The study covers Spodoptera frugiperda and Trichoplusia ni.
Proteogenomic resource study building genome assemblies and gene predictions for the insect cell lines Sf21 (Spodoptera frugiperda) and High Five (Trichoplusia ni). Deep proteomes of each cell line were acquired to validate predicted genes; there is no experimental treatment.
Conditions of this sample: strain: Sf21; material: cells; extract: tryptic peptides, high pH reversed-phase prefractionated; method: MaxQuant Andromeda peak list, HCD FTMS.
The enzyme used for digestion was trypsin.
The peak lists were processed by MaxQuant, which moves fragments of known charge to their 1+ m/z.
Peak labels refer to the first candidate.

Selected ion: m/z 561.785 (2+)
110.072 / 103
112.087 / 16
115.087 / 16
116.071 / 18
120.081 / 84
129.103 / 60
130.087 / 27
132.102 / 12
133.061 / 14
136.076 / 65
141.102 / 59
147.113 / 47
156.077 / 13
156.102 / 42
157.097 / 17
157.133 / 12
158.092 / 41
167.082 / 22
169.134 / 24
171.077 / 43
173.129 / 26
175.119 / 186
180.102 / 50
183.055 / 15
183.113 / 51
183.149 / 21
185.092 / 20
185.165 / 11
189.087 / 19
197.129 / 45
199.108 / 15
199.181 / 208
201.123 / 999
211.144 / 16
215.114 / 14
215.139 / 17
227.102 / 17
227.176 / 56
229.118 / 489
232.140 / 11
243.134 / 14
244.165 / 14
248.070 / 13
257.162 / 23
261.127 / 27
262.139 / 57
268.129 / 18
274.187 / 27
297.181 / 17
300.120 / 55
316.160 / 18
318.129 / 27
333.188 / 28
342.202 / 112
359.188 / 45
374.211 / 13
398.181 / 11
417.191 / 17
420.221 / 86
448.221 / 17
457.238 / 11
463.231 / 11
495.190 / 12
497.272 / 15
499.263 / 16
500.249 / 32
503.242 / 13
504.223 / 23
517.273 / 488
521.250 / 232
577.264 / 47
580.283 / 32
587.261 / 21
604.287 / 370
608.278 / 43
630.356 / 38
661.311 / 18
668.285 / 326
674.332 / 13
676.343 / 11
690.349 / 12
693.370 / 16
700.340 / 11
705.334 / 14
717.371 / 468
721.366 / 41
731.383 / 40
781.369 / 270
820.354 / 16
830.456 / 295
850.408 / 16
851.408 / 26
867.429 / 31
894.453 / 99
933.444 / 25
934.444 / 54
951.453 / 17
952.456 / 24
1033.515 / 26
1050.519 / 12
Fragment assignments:
- y_1 +R, 175.119
- y_2 +V, 274.187
- y_4 +SC[+57.0215], 521.250
- y_4^2, 261.127
- y_5 +M[+15.9949], 668.285
- y_6 +I, 781.369
- y_7 +I, 894.453
- b_2 +DI, 229.118
- b_3 +I, 342.202
- y_1-17, 158.092
- y_2-17, 257.162
- y_3-17, 417.191
- y_4-18, 503.242
- y_4-17, 504.223
- y_5-64, 604.287
- y_6-64, 717.371
- y_7-64, 830.456
- a_2, 201.123
- internal II-28, 199.181
- internal II, 227.176
- internal SC[+57.0215], 248.070
- internal IIM[+15.9949], 374.211
- immonium R-17, 112.087
First choice: DIIIM[+15.9949]SC[+57.0215]VR
ID confidence: secure, 99%
Modified residues: oxidation on M5 and carbamidomethylation on C7
Elemental formula: C46H83N13O15S2
Matched intensity: 62%
Bonds covered: 6 of 8
Precursor neutral mass: 1121.555 Da
Stretches of unproven order: D1-I2, S6-C7